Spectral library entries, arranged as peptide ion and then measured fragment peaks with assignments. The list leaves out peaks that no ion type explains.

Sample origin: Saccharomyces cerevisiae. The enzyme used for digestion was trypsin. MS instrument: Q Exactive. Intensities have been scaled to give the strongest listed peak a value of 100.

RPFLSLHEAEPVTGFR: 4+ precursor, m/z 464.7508
(480.26, 100.0) (y4+),
(175.12, 37.2) (y1+),
(379.21, 35.1) (y3+),
(714.43, 33.0) (b6+),
(490.77, 32.2) (b8++),
(590.81, 31.5) (b10++),
(526.29, 20.9) (b9++),
(426.25, 18.8) (b7++),
(581.80, 6.8) (b10-H2O++),
(686.43, 6.8) (a6+)
Posterior probability: 0.99

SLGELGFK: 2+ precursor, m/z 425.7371
(173.13, 100.0) (a2+),
(86.10, 45.5) (imm L/I),
(650.35, 43.1) (y6+),
(120.08, 28.1) (imm F),
(201.12, 11.7) (b2+),
(464.29, 11.4) (y4+),
(129.10, 11.3) (y1-H2O+),
(147.11, 9.3) (y1+),
(351.20, 8.9) (y3+),
(84.08, 7.6) (imm K-NH3),
(60.04, 7.0) (a1+),
(294.18, 6.5) (y2+),
(130.09, 4.1) (y1-NH3+),
(84.04, 3.6) (imm E-H2O),
(102.06, 3.4) (imm E),
(187.07, 2.5) (internal GE),
(300.15, 2.4) (internal LGE),
(357.18, 1.7) (internal GELG)
Posterior probability: 0.99